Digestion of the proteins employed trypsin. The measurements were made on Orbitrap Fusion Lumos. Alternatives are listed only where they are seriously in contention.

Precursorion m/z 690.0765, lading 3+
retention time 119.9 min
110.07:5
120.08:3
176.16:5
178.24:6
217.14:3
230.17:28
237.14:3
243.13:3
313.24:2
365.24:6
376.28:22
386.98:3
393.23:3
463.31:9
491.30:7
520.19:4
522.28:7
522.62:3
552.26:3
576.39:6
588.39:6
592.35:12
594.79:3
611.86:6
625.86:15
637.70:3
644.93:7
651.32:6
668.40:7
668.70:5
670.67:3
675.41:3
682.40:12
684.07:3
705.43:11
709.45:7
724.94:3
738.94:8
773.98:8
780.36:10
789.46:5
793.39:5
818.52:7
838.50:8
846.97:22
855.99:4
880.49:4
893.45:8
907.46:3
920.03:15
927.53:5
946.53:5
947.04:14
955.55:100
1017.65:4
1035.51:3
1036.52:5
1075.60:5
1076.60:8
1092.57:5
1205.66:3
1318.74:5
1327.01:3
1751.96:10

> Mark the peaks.
230.17: tag ion, 376.28: y1, 846.97: b10 2+, 625.86: b6 2+, 592.35: y3, 682.40: b7 2+, 705.43: y4, 780.36: b4, 838.50: y10 2+, 773.98: y9 2+, 738.94: b8 2+, 893.45: b5, 818.52: y5, 709.45: y8 2+, 491.30: y2, 644.93: y7 2+, 522.28: b2, 651.32: b3, 588.39: y6 2+, 365.24: a1, 789.46: b9 2+, 684.07: precursor-H2O 3+, 393.23: b1

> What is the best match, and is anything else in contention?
{"(+229.16)-YEEEIK(+229.16)ILTDK(+229.16)": "99%"}